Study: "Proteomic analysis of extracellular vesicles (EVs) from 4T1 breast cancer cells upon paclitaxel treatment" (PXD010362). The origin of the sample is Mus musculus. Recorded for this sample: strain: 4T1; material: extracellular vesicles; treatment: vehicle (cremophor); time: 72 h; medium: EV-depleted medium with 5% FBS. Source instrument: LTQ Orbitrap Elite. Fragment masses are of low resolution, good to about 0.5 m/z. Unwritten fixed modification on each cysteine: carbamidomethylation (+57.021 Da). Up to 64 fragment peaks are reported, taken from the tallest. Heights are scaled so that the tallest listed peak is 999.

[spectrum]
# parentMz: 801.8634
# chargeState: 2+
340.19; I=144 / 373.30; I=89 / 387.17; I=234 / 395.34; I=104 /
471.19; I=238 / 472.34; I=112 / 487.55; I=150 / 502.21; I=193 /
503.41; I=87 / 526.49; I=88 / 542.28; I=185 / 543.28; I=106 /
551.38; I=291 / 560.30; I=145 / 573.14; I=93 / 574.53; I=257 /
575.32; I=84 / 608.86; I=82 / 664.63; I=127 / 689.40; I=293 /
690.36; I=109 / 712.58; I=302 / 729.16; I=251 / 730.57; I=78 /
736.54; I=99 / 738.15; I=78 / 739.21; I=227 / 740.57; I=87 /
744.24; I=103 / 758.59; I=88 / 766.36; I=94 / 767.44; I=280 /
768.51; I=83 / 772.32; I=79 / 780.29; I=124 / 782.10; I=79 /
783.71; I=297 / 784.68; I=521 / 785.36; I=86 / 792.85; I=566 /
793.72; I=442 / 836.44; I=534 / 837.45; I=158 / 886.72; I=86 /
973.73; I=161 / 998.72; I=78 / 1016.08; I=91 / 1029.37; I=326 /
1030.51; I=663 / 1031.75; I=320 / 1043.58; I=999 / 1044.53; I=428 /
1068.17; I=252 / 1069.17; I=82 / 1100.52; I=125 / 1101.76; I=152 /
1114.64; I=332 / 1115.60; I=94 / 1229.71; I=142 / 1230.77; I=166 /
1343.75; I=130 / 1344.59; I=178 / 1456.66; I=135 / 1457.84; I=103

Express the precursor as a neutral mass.
By the relation M = (m/z − 1.00728) × 2, M is 1601.712 Da.

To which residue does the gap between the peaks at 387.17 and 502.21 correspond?
Here the gap is 115.04, a match for aspartate (D) with its residue mass of 115.03.

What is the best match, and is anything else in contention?
(-nh3)-QFQDAGHFDAENIK [99%]

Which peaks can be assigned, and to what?
- 387.17: b3
- 487.55: y8++
- 502.21: b4
- 551.38: y10++
- 573.14: b5
- 608.86: y11++
- 689.40: y6
- 690.36: y6 M+1
- 767.44: b7
- 768.51: b7 M+1
- 792.85: precursor-H2O++
- 836.44: y7
- 837.45: y7 M+1
- 1029.37: b9
- 1030.51: y9
- 1100.52: b10
- 1344.59: y12
- 1456.66: b13
- 1457.84: b13 M+1